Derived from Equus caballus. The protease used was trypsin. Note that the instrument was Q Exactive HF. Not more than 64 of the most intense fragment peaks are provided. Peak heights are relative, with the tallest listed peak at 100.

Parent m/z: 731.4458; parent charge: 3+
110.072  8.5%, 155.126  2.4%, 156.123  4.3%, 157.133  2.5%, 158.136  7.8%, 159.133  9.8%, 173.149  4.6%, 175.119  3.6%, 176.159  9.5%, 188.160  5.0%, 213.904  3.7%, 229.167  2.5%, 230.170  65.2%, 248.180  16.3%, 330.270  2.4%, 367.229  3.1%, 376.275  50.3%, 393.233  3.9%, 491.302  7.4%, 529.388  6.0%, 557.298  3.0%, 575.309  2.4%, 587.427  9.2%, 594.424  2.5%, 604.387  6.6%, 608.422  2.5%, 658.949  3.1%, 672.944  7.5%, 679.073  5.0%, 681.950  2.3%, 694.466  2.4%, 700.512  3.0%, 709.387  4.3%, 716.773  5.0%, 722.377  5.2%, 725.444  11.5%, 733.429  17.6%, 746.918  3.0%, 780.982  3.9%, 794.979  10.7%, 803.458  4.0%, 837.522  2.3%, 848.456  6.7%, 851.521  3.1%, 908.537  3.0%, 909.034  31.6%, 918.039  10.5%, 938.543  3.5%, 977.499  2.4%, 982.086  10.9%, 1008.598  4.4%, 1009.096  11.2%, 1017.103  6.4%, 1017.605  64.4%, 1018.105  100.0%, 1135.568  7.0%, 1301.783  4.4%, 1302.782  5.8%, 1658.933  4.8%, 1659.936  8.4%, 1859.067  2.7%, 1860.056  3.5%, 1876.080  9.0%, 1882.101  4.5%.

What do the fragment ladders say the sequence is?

Given a precursor m/z of 731.4458 and a charge of 3+, the neutral mass equals 2191.316 Da.

y ladder from the C-terminus, baseline water + proton = 19.018:
y1 376.275: +357.257 = K(+229.16)
y2 491.302: +115.027 = D
y3 604.387: +113.085 = L/I
y4 733.429: +129.042 = E
y5 848.456: +115.027 = D
y6 977.499: +129.043 = E
y8 1135.568: +158.069 = a gap that could be A + S, or G + T
MH+ exceeds the last y ion by 1056.75, corresponding to a stretch of undetermined residues

b fragments, read from the N-terminus, starting with one proton (1.007):
b1 587.427: +586.420 = K(+229.16) with the terminal +229.16
b2 700.512: +113.085 = L/I

b 700.512 plus y 1135.568 differs from the neutral mass plus two protons by 357.25 = K(+229.16)

Partial sequence: [TMT6plex]-K[TMT6plex]LK[TMT6plex]{158.069}EDELDK[TMT6plex]. Mass does not tell L from I, so L stands for either.

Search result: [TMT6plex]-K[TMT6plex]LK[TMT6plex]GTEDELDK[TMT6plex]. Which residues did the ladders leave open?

GT weighs 158.069, for the gap of 158.069.
Peptide mass: 2191.324 Da (calculated).

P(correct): 99%
Fragment matches:
- intact tag, 230.170
- y1, 376.275
- b10++, 909.034
- y4, 733.429
- p-H2O+++, 725.444
- b8++, 794.979
- b1, 587.427
- b6++, 672.944
- y2, 491.302
- y8, 1135.568
- y5, 848.456
- y3, 604.387
- b3++, 529.388
- y10++, 803.458
- b9++, 851.521
- y9++, 746.918
- b2, 700.512
- b5++, 608.422
- y6, 977.499